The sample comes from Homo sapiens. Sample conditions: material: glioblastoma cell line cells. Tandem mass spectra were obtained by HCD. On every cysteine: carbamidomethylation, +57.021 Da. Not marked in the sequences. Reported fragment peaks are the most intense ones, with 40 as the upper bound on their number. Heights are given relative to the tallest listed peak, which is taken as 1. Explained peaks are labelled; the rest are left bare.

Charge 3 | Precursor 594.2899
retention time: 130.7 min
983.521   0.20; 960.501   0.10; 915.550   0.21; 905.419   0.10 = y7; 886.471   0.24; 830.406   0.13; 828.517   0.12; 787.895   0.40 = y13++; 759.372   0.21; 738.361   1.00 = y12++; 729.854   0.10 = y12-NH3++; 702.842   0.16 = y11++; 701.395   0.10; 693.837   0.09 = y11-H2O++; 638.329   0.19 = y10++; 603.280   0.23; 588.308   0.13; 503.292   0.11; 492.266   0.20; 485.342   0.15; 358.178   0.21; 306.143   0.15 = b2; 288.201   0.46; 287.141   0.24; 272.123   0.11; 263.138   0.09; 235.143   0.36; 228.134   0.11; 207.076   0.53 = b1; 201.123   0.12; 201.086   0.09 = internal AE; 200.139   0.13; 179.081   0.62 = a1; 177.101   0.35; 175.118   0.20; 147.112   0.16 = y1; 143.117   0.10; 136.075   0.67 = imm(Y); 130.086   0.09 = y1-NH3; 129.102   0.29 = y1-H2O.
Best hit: [+43.0058]-YVAEIEKEKEENEK - fairly high
Formula: C76H121N19O30
Calculated monoisotopic mass: 1779.8527 Da
Precursor error: -2.7 ppm
Cleavages seen: 6 of 13
Source protein: Proteasome subunit alpha type-7 (PSMA7, O14818)
Protein positions: 228-241
Organism: Homo sapiens
Stretches of unproven order: I5-K7, E8-E13